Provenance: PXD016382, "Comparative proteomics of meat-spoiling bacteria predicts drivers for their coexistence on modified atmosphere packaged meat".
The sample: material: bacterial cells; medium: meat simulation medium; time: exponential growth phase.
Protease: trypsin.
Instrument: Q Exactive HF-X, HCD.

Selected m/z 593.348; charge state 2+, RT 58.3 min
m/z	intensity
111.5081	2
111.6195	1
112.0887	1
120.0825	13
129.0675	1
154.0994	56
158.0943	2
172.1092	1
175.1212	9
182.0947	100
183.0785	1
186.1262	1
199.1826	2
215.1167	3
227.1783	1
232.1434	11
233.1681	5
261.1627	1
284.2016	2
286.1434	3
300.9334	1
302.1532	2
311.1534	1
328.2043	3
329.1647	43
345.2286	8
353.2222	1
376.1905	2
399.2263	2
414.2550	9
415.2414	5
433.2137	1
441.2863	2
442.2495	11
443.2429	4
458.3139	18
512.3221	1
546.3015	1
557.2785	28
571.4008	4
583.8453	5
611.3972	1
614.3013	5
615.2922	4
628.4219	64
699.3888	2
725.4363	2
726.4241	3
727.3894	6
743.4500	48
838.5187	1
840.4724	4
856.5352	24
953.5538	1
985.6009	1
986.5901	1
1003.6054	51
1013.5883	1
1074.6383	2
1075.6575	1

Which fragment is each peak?
175.1212 y1 +R
232.1434 y2 +G
345.2286 y3 +L
458.3139 y4 +L
571.4008 y5 +I
628.4219 y6 +G
743.4500 y7 +D
856.5352 y8 +I
1003.6054 y9 +F
1074.6383 y10 +A
183.0785 b2 +(-17.03)-QA
158.0943 y1-NH3
215.1167 y2-NH3
328.2043 y3-NH3
441.2863 y4-NH3
611.3972 y6-NH3
725.4363 y7-H2O
726.4241 y7-NH3
838.5187 y8-H2O
985.6009 y9-H2O
302.1532 a3
199.1826 int(IL-CO)
227.1783 int(IL)
233.1681 int(FI-CO)
261.1627 int(FI)
284.2016 int(GIL)
286.1434 int(IDG)
376.1905 int(FID)
399.2263 int(IDGI)
433.2137 int(FIDG)
112.0887 immonium R-NH3
120.0825 immonium F

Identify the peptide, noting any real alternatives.
(-17.03)-QAFIDGILLGR
Confidence in the match: 90%
Alternatives: -

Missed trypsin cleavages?
No site was missed.